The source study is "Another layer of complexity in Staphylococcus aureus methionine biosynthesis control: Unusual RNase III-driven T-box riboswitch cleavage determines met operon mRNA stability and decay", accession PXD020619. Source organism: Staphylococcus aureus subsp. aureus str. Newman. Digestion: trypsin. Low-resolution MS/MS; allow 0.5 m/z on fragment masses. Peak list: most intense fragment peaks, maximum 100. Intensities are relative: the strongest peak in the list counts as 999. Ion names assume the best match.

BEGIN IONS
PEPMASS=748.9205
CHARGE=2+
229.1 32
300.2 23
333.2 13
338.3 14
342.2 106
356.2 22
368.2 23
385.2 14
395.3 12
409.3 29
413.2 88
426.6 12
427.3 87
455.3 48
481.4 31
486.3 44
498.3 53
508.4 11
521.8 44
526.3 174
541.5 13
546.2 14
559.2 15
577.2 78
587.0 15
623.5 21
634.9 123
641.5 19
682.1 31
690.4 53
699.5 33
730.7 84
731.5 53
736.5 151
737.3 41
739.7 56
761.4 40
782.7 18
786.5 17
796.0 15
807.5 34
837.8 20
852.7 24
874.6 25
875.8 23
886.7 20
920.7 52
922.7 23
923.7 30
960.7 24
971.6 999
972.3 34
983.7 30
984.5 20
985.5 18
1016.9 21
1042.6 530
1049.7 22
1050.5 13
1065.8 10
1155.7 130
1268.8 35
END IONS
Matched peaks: 229.1 -> b2; 333.2 -> y3; 342.2 -> b3; 427.3 -> a4; 455.3 -> b4; 486.3 -> y9 2+; 498.3 -> a5; 521.8 -> y10 2+; 526.3 -> b5; 577.2 -> y5; 623.5 -> b6; 634.9 -> y12 2+; 690.4 -> y6; 699.5 -> y13 2+; 736.5 -> b7; 761.4 -> y7; 807.5 -> b8; 874.6 -> y8; 920.7 -> b9; 971.6 -> y9; 1042.6 -> y10; 1049.7 -> b10; 1155.7 -> y11; 1268.8 -> y12
Rank 1: VELIAPIAIEDGTR, 99%
Modifications: none; Molecular formula: C66H113N17O22; Calculated mass: 1495.8246 Da; Precursor error: +1.2 ppm; Share of listed intensity explained: 75%; Backbone bonds with an ion: 11 of 13; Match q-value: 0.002; Residues whose order the peaks leave open: G12-R14